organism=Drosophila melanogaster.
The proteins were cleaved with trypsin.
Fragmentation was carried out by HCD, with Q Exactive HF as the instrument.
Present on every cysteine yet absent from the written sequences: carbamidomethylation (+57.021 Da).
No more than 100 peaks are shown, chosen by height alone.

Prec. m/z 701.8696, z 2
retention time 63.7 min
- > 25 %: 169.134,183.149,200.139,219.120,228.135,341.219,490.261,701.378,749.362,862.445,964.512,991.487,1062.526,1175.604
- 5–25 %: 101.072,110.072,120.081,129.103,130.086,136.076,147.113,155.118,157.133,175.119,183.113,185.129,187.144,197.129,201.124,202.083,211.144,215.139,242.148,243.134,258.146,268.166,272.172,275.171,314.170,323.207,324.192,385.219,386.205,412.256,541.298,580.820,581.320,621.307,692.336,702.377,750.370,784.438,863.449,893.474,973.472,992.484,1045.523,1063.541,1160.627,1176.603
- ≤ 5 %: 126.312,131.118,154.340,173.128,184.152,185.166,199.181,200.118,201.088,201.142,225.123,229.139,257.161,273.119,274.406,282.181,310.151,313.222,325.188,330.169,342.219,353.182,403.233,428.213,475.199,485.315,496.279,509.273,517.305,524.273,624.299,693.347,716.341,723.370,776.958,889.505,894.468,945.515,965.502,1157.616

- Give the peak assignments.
  a_2 200.139; y_7 749.362; b_2 228.135; b_3 341.219; y_10 1062.526; y_8 862.445; y_9 991.487; y_11 1175.604; y_4 490.261; y_1-H2O 129.103; y_7 isotope 750.370; y_1 147.113; int LAE 314.170; y_8 isotope 863.449; y_5 621.307; int EI-CO 215.139; y_6 692.336; y_3-NH3 386.205; y_1-NH3 130.086; b_5 541.298; y_9 isotope 992.484; int LA 185.129; y_11 isotope 1176.603; y_3-H2O 385.219; y_2 275.171; int LA-CO 157.133; b_4 412.256; int EI 243.134; y_9-H2O 973.472; int IGA 242.148; b_3-NH3 324.192; y_2-NH3 258.146; b_3-H2O 323.207; immonium Q 101.072; b_5-NH3 524.273; y_2-H2O 257.161; y_3 403.233; b_3 isotope 342.219; int AE 201.088; a_3 313.222; a_2 isotope 201.142; b_2 isotope 229.139; int MSQQ 475.199; int EI-H2O 225.123

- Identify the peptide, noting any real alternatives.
  NLLAEIGAMSQQK (99%)

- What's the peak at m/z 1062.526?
  The ion y_10 gives the peak at m/z 1062.526; it corresponds to the last 10 residues (AEIGAMSQQK), charge 1+.